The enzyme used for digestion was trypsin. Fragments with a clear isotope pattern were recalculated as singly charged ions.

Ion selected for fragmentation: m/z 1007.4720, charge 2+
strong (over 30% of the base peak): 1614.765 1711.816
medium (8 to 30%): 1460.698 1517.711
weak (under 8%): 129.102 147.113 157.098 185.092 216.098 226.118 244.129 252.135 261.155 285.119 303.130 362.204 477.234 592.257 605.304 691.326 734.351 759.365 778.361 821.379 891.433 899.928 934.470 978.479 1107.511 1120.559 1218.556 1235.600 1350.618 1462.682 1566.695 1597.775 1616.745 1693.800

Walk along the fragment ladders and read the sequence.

At charge 2+, a precursor m/z of 1007.4720 gives a neutral mass of 2012.929 Da.

y-ion ladder, read starting at the C-terminus, from H2O plus a proton (19.018):
y1 147.113: +128.095 = K
y2 261.155: +114.042 = N
y3 362.204: +101.049 = T
y4 477.234: +115.030 = D
y5 592.257: +115.023 = D
y6 691.326: +99.069 = V
y7 778.361: +87.035 = S
y8 891.433: +113.072 = L/I
y9 978.479: +87.046 = S
y10 1107.511: +129.032 = E
y ion 1460.698: +353.187 = a gap of unknown composition
y ion 1517.711: +57.013 = G
y ion 1614.765: +97.054 = P
y ion 1711.816: +97.051 = P
Mass difference, last y ion to MH+: 302.12 = a gap of unknown composition

For the b series, read from the N-terminus and start from a proton (1.007):
b2 216.098: +215.091 = maybe N + T, or Q + S; order not shown
b3 303.130: +87.032 = S

Sequence with mass gaps: {215.091}SPPG{353.187}ESLSVDDTNK. Mass does not tell L from I, so L stands for either.

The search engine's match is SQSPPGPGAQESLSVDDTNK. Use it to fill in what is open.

SQ accounts for the 215.091 gap (calc. 215.091).
PGAQ accounts for the 353.187 gap (calc. 353.170).
Whole peptide: calculated 2012.929 Da, measured 2012.929.

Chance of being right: 0.99
Peak identities:
147.113,y1
261.155,y2
362.204,y3
477.234,y4
592.257,y5
691.326,y6
778.361,y7
891.433,y8
978.479,y9
1107.511,y10
1460.698,y14
1517.711,y15
759.365,y15²⁺
1614.765,y16
1711.816,y17
899.928,y18²⁺
216.098,b2
303.130,b3
129.102,y1-H2O
244.129,y2-NH3
1693.800,y17-H2O
285.119,b3-H2O
1218.556,b13-H2O
157.098,internal SP-CO
185.092,internal SP
226.118,internal PGA
252.135,internal PPG